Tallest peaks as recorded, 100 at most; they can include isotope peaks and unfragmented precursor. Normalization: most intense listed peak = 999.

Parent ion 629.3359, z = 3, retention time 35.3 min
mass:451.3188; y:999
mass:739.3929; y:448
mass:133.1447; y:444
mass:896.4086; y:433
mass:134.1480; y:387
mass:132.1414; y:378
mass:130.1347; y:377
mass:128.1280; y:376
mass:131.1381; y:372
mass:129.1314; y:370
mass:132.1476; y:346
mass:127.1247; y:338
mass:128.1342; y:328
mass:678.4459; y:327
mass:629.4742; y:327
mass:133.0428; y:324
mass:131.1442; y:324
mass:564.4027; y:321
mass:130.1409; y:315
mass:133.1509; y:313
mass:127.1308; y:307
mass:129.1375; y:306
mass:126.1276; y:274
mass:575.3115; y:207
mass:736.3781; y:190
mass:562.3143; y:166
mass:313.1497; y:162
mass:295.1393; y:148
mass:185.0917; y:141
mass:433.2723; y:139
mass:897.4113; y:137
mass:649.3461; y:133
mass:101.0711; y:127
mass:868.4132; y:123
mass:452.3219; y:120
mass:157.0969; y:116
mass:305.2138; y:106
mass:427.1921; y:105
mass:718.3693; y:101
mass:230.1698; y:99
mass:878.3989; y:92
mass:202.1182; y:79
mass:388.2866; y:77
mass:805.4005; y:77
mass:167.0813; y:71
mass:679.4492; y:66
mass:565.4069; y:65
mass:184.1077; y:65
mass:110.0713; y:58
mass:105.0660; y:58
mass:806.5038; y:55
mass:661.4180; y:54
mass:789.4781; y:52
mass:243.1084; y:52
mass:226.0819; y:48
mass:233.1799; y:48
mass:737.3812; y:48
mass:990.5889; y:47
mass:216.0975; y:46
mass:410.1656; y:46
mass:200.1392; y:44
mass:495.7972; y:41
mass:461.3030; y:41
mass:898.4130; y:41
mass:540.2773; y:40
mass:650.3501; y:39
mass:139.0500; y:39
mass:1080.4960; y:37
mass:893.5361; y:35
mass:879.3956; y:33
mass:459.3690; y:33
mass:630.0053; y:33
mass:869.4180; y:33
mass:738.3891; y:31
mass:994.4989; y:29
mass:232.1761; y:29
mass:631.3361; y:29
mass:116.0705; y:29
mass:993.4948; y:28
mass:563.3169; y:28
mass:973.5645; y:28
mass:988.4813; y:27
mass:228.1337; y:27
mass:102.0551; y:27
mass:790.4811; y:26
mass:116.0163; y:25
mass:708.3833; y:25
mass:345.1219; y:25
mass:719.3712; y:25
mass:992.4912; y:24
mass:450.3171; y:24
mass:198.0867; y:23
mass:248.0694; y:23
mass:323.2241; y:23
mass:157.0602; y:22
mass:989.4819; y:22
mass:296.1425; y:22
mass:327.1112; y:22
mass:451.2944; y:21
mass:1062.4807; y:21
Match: [TMTpro]-QESSC[Carbamidomethyl]PSQNLK[TMTpro] (firm)
Modified residues: a TMTpro tag on the N-terminus, carbamidomethylation on C5 and a TMTpro tag on K11; Elemental formula: C66[13C]14H134N18[15N]4O27S; Monoisotopic mass: 1884.9861 Da; Share of listed intensity explained: 84%; Cleavages seen: 10 of 10; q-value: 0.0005; Organism: Homo sapiens; Observed mass: 1884.986 Da; Order not fixed by the main ion series: none
Fragment assignments:
451.3188,y1
564.4027,y2
678.4459,y3
806.5038,y4
893.5361,y5
990.5889,y6
495.7972,y6^2+
433.2723,b1
562.3143,b2
649.3461,b3
736.3781,b4
896.4086,b5
1080.4960,b7
661.4180,y3-NH3
789.4781,y4-NH3
973.5645,y6-NH3
631.3361,b3-H2O
718.3693,b4-H2O
878.3989,b5-H2O
1062.4807,b7-H2O
708.3833,a4
868.4132,a5
157.0969,internal-PS-CO
167.0813,internal-PS-H2O
185.0917,internal-PS
198.0867,internal-SQ-H2O
200.1392,internal-NL-CO
216.0975,internal-SQ
228.1337,internal-NL
243.1084,internal-QN
248.0694,internal-SC[Carbamidomethyl]
295.1393,internal-PSQ-H2O
313.1497,internal-PSQ
327.1112,internal-SC[Carbamidomethyl]P-H2O
345.1219,internal-SC[Carbamidomethyl]P
427.1921,internal-PSQN
540.2773,internal-PSQNL
101.0711,imm(Q)
102.0551,imm(E)
133.0428,imm(C(cam))
305.2138,tag ion
126.1276,reporter
127.1247,reporter
127.1308,reporter
128.1280,reporter
128.1342,reporter
129.1314,reporter
129.1375,reporter
130.1347,reporter
130.1409,reporter
131.1381,reporter
131.1442,reporter
132.1414,reporter
132.1476,reporter
133.1447,reporter
133.1509,reporter
134.1480,reporter
296.1425,internal-PSQ-H2O 13C
452.3219,y1 13C
563.3169,b2 13C
565.4069,y2 13C
650.3501,b3 13C
679.4492,y3 13C
719.3712,b4-H2O 13C
737.3812,b4 13C
738.3891,b4 13C2
790.4811,y4-NH3 13C
869.4180,a5 13C
879.3956,b5-H2O 13C
897.4113,b5 13C
898.4130,b5 13C2

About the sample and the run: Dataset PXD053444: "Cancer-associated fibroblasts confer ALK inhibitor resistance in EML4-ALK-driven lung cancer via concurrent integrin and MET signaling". In terms of species, the sample is from Homo sapiens. Urea lysis, reduction/alkylation, Lys-C digestion, TMTpro 16-plex labelling, pooling, high-pH reversed-phase fractionation into 24 concatenated fractions; nanoLC C18 120-min gradient, Q Exactive HF-X, top-20 DDA. Conditions of this sample: run type: fraction series; extract: whole proteome (no phospho-enrichment); tmt channels: vehicle (DMSO) or ALK inhibitor (AL1), monoculture or coculture with fibroblasts, 4 replicates each; fraction: 11. Ions fragmented via HCD.